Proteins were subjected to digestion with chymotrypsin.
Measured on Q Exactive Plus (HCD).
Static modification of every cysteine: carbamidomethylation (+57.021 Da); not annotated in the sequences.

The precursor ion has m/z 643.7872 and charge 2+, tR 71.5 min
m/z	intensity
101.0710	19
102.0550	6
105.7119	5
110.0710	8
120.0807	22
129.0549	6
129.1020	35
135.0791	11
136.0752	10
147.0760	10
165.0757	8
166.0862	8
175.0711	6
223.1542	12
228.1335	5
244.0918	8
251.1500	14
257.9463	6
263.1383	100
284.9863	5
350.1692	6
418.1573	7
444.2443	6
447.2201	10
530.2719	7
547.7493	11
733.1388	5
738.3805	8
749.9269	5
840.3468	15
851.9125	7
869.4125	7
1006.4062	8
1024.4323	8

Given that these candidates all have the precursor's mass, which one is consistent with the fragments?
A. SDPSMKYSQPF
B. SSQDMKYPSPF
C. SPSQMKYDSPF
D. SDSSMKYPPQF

Candidate B. Count the b and y ions that match: 3 for A, 10 for B, 4 for C and 1 for D.

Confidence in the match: near certain
Peak annotations: 101.0710: immonium Q; 120.0807: immonium F; 136.0752: immonium Y; 147.0760: a2; 166.0862: y1; 175.0711: b2; 244.0918: int QD; 263.1383: y2; 350.1692: y3; 418.1573: b4; 447.2201: y4; 547.7493: y9-H2O++; 738.3805: y6; 840.3468: b7; 869.4125: y7; 1024.4323: b9